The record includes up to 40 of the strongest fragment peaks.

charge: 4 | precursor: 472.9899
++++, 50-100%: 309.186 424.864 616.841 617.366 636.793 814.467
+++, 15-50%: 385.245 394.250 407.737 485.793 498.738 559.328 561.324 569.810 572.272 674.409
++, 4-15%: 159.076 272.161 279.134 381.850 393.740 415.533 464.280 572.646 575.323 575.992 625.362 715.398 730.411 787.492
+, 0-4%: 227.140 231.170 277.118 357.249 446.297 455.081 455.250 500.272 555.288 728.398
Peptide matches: {"M(ox)HRQLGAADFEPLKPY": 0.90}
Modified residues: oxidation on M1 | Molecular formula: C85H129N23O24S | Precursor mass error: +0.2 ppm | Explained intensity: 52% | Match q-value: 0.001 | Protein match: Coatomer subunit alpha (CHLRE_13g565850v5, A0A2K3CZA0) | Taxon: Chlamydomonas reinhardtii | Precursor neutral mass: 1887.930 Da
Fragment matches:
277.118  int. FE
279.134  y2+
309.186  y5++
381.850  b10+++
424.864  b11+++
498.738  b9++
572.272  b10++
617.366  y5+
636.793  b11++
728.398  y6-H2O+

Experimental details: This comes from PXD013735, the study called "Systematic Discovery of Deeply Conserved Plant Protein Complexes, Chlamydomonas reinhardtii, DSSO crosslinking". Sample from Chlamydomonas reinhardtii. Recorded for this sample: run type: fraction series; strain: UTEX 90; material: whole-cell native extract; treatment: DSSO crosslinking (0.5 mM, 1 hour); extract: size exclusion chromatography fraction of native extract; fraction: SEC fraction 14. The proteins were cleaved with chymotrypsin. Note that the data were acquired on Orbitrap Fusion Lumos with CID fragmentation.